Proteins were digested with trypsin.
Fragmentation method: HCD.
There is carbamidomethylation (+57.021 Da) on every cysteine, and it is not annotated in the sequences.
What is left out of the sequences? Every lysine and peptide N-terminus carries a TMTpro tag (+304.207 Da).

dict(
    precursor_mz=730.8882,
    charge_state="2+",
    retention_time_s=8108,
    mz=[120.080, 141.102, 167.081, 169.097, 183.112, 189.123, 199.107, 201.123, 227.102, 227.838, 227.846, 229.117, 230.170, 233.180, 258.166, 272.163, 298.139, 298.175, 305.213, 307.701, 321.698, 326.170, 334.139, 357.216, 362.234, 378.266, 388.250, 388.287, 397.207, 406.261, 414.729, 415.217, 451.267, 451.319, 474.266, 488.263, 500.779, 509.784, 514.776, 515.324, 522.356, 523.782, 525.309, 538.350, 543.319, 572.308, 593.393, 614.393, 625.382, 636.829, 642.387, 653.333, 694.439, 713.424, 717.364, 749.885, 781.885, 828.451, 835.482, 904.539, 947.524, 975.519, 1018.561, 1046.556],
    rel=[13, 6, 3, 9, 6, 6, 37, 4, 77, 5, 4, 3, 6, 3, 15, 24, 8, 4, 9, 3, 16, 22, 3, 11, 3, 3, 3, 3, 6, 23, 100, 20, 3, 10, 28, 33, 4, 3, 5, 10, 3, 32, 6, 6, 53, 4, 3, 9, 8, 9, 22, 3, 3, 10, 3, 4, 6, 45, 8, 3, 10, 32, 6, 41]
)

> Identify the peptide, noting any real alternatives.
THVADFAPEVA
Estimated confidence: secure, 99%

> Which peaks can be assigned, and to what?
120.080 imm F, 141.102 int(AP-CO), 169.097 int(AP), 189.123 y2, 199.107 int(PE-CO), 201.123 int(EV-CO), 227.102 int(PE), 229.117 int(EV), 298.139 int(APE), 305.213 tag ion, 326.170 int(PEV), 334.139 int(ADF), 378.266 a1, 397.207 y4-H2O, 406.261 b1, 414.729 b5 2+, 415.217 y4, 488.263 b6 2+, 514.776 b7-H2O 2+, 515.324 a2, 523.782 b7 2+, 525.309 b2-H2O, 543.319 b2, 572.308 b8 2+, 614.393 a3, 636.829 b9 2+, 642.387 b3, 713.424 b4, 828.451 b5, 947.524 a6, 975.519 b6, 1018.561 a7, 1046.556 b7

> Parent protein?
Bifunctional glutamate/proline--tRNA ligase (EPRS1, P07814), residues 1092 to 1102.

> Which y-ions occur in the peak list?
y2 and y4.